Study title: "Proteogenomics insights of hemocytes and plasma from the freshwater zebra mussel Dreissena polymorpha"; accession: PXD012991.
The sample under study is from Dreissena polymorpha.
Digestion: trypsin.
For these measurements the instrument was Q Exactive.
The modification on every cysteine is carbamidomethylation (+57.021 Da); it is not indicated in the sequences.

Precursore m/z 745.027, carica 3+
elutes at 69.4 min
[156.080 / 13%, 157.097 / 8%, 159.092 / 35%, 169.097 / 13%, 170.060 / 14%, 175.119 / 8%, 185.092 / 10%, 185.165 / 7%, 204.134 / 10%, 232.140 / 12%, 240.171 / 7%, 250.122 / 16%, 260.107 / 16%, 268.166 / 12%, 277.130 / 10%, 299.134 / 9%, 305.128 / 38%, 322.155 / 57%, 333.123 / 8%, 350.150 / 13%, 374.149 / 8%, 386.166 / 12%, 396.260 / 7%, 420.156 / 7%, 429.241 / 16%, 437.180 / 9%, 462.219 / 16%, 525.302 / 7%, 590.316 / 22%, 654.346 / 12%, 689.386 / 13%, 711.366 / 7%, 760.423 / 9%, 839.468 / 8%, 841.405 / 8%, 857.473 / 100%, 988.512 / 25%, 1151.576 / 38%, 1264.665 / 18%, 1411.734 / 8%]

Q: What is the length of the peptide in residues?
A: Residue count: 19.

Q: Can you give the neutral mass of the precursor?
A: A neutral mass of 2232.059 Da follows from (m/z − 1.00728) × 3.

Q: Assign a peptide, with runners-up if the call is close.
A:
- WYSPSNSFIYMPAVKEEGK | 99%

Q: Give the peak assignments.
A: {"y8": 857.473, "a2": 322.155, "y10": 1151.576, "imm W": 159.092, "y9": 988.512, "y5": 590.316, "y11": 1264.665, "y8^2": 429.241, "y4": 462.219, "b2": 350.150, "int PA": 169.097, "y6": 689.386, "int PAVKEE": 654.346, "int SPSN": 386.166, "int PAV": 268.166, "y2": 204.134, "int SP": 185.092, "int PSN": 299.134, "b3": 437.180, "y7": 760.423, "int SP-28": 157.097, "y8-18": 839.468, "y12": 1411.734, "y15-18^2": 841.405, "int PAVK": 396.260, "int PAVKE": 525.302}

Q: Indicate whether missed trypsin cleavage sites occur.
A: After K15; 1 in total.

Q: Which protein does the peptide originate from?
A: Alpha-2-macroglobulin (DPMN_107739, A0A9D4K7I7), residues 486 to 504.

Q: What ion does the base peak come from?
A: That's y8 at m/z 857.473, in other words the last 8 residues (PAVKEEGK), charge 1+.